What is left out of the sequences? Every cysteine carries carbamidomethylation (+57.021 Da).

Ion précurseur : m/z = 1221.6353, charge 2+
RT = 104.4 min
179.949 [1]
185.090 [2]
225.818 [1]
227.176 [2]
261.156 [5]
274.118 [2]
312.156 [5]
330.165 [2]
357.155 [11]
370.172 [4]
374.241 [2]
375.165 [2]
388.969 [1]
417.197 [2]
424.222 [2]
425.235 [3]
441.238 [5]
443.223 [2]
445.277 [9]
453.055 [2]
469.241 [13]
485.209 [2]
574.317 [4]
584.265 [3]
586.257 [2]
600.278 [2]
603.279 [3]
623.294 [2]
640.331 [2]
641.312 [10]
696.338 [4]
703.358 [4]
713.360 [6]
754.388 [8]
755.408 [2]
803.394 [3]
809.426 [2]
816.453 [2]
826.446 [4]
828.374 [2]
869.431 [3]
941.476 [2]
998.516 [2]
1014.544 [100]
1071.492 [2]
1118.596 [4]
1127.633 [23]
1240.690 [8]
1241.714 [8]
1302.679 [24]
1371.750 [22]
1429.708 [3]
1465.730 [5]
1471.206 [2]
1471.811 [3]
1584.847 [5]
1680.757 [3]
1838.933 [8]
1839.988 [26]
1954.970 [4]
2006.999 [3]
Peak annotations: 261.156 [y2], 374.241 [y3], 445.277 [y4], 574.317 [y5], 703.358 [y6], 816.453 [y7], 1014.544 [y9], 1127.633 [y10], 1240.690 [y11], 1371.750 [y12], 1584.847 [y14], 1839.988 [y17], 274.118 [b2], 375.165 [b3], 603.279 [b5], 1071.492 [b10], 357.155 [b3-H2O], 185.090 [internal PS], 227.176 [internal LI], 312.156 [internal TLD-H2O], 330.165 [internal TLD], 370.172 [internal PSAN], 417.197 [internal STLD], 469.241 [internal PSANV], 600.278 [internal PSANVM], 641.312 [internal PTIEEA]
Candidate sequences:
1. WSTLDPSANVMLIPTIEEAINK, 0.99
Mass error: +2.0 ppm; Matched intensity: 67%; Source protein: Folylpolyglutamate synthase (SMACR_01578, A0A8S9A3U6); Protein positions: 468-489

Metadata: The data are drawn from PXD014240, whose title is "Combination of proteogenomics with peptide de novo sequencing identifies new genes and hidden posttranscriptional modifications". The material is from Sordaria macrospora. For digestion, trypsin was used.